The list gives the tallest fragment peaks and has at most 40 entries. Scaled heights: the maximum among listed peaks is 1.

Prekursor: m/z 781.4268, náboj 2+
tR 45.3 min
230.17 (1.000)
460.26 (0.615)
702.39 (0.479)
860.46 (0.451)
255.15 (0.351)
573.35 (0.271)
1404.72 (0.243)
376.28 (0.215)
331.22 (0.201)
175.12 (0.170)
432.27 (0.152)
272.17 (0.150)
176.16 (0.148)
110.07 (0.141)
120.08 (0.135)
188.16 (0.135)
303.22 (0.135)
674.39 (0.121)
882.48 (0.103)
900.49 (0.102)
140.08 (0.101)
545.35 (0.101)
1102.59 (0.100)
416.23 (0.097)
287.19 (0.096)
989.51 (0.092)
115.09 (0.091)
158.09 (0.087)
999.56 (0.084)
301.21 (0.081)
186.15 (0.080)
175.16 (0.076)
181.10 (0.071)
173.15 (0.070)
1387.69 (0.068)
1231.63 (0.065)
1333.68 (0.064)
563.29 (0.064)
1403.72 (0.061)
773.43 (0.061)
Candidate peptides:
  [+229.1629]-TEIEPTVFGSPR (confidence 0.99)
Molecular formula: C67[13C]4H113N16[15N]O22
Theoretical neutral mass: 1560.8351 Da
Error: +2.5 ppm
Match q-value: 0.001
Protein match: Protein phosphatase 1 regulatory subunit 3C (Ppp1r3c, Q7TMB3)
Observed mass: 1560.839 Da
Labelled peaks: 120.08 imm. F, 158.09 y1-NH3, 175.12 y1, 230.17 tag ion, 255.15 y2-NH3, 272.17 y2, 303.22 a1, 331.22 b1, 432.27 a2, 460.26 b2, 545.35 a3, 563.29 y5, 573.35 b3, 674.39 a4, 702.39 b4, 860.46 y8, 882.48 b6-H2O, 900.49 b6, 989.51 y9, 999.56 b7, 1102.59 y10, 1231.63 y11

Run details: Sample origin: Mus musculus. Recorded for this sample: strain: C57BL/6 background; material: tibialis anterior muscle; health: mixed: healthy and Duchenne muscular dystrophy models; time: 16 weeks of age; multiplexed genotypes: wild type, mdx, mdx52 (3 mice each); fraction: IEF fraction 49. Digested with trypsin. Run on Q Exactive, fragmented with HCD.